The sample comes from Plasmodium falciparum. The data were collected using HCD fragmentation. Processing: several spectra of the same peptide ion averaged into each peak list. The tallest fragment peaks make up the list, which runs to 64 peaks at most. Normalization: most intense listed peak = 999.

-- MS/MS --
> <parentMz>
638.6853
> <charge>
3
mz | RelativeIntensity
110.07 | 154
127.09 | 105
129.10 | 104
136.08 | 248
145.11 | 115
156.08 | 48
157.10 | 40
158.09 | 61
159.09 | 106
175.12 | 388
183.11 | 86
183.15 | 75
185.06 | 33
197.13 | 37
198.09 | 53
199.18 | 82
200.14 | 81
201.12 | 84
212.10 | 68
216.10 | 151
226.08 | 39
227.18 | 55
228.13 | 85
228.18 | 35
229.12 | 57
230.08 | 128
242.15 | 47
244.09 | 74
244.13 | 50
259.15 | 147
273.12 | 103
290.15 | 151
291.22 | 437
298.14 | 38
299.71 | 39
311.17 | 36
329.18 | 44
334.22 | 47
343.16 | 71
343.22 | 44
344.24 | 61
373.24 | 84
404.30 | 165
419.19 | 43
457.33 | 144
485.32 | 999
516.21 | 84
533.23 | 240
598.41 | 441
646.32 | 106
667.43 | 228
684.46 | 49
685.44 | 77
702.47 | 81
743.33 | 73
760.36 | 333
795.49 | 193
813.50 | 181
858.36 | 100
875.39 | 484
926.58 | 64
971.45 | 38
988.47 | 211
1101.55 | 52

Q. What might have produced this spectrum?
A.
1. (+144.10)-NLIISQLIDNINEDR [99%]

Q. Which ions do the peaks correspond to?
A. b(3) at 485.32, y(7) at 875.39, b(4) at 598.41, y(1) at 175.12, y(6) at 760.36, y(4) at 533.23, b(5)-18 at 667.43, y(8) at 988.47, b(6)-18 at 795.49, b(6) at 813.50, int SQ at 216.10, y(2) at 290.15, b(1) at 259.15, a(3) at 457.33, int DN at 230.08, whole tag at 145.11, y(5) at 646.32, y(2)-17 at 273.12, y(7)-17 at 858.36, int IS-18 at 183.11, int NI at 228.13, int IS at 201.12, y(4)-17 at 516.21, int LI-28 at 199.18, int NI-28 at 200.14, b(5) at 685.44, int NE at 244.09, y(6)-17 at 743.33, int IDN at 343.16, b(7) at 926.58, y(1)-17 at 158.09, a(2) at 344.24, int ID at 229.12, int LI at 227.18, int SQ-18 at 198.09, y(9) at 1101.55, int QL at 242.15, int ISQ at 329.18, y(3) at 419.19, int NE-18 at 226.08, y(8)-17 at 971.45, int ISQ-18 at 311.17

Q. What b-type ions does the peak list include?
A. b1, b3, b4, b5, b6 and b7.

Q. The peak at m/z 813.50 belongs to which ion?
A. The ion b(6) gives the peak at m/z 813.50; it corresponds to the first 6 residues (NLIISQ), charge 1+.